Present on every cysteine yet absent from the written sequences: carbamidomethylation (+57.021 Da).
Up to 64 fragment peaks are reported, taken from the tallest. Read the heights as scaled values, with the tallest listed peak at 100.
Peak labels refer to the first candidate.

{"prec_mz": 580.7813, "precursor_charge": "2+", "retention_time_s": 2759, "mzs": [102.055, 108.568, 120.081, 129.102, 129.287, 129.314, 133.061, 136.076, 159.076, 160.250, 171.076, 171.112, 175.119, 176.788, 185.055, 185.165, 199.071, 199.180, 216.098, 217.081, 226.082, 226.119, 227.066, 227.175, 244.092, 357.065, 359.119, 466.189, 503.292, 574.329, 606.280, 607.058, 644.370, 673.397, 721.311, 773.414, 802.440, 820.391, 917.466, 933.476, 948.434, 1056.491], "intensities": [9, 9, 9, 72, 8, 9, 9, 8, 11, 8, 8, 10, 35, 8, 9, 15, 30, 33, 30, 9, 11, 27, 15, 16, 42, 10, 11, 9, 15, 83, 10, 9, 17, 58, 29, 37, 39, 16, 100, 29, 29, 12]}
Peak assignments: 102.055 -> immonium E, 171.112 -> int VA, 175.119 -> y1, 216.098 -> a2, 226.082 -> b2-H2O, 227.066 -> b2-NH3, 244.092 -> b2, 359.119 -> b3, 503.292 -> y4, 574.329 -> y5, 673.397 -> y6, 802.440 -> y7, 917.466 -> y8
Best hit: NEDEVATNIR (99%)
Modified residues: none
Calculated mass: 1159.5469 Da
Matched intensity: 47%
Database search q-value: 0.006
Precursor neutral mass: 1159.548 Da
Order not fixed by the main ion series: N1-E2, T7-I9

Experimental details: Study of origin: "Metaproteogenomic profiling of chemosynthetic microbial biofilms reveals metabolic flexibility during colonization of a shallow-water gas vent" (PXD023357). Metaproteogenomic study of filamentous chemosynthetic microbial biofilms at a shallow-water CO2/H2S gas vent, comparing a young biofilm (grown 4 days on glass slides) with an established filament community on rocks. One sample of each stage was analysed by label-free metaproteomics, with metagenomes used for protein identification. Protease used: trypsin.